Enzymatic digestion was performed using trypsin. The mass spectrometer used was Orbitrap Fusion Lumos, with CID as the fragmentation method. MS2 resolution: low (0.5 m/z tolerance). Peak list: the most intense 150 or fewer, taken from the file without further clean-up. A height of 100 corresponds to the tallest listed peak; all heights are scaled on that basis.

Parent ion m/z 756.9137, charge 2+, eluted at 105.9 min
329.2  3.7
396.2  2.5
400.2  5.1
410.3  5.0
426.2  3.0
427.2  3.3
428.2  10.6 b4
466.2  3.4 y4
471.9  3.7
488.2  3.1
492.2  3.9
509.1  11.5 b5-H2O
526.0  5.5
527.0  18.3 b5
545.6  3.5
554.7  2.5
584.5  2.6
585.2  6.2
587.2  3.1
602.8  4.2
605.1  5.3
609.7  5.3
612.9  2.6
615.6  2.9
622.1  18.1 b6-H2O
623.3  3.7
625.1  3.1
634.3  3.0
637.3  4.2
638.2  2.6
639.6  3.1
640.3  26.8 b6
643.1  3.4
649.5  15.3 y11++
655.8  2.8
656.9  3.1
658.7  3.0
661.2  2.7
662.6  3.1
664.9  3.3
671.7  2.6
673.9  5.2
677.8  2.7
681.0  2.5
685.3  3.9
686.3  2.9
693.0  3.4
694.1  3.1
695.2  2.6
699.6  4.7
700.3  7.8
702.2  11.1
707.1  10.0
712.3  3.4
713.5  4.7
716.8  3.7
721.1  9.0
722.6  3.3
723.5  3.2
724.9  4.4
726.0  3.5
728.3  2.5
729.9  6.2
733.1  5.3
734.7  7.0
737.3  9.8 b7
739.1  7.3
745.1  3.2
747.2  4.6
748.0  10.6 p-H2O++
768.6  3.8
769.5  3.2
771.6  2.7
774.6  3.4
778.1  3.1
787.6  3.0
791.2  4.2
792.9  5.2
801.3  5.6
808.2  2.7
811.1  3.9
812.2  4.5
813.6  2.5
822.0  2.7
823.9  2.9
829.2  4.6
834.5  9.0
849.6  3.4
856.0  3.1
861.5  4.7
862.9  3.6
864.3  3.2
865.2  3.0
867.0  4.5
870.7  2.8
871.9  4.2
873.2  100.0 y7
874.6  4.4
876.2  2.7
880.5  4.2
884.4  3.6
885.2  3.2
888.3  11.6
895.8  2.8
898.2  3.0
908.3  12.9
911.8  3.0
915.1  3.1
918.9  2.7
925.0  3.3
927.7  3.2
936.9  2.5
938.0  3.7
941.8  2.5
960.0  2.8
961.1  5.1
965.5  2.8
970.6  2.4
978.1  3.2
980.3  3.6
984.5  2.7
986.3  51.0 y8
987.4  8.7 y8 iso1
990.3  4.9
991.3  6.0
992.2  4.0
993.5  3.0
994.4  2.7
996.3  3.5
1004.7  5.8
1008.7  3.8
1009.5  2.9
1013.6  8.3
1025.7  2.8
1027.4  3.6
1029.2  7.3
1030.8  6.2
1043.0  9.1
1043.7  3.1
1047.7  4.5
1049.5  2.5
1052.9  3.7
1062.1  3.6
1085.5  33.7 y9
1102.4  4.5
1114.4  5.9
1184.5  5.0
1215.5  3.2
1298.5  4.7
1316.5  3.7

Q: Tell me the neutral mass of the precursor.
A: 1511.813 Da = 2 × (m/z − 1.00728).

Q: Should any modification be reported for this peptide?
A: No, there is none to report.

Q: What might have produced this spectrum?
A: TINVVIPYFGYAR
Confidence: 0.99

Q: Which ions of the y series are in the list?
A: y4, y7, y8, y9 and y11.

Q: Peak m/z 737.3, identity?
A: It is b7 at m/z 737.3: the first 7 residues (TINVVIP), charge 1+.

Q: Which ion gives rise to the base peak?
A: m/z 873.2, ion y7, the last 7 residues (PYFGYAR), charge 1+.

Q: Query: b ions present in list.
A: b4, b5, b6 and b7.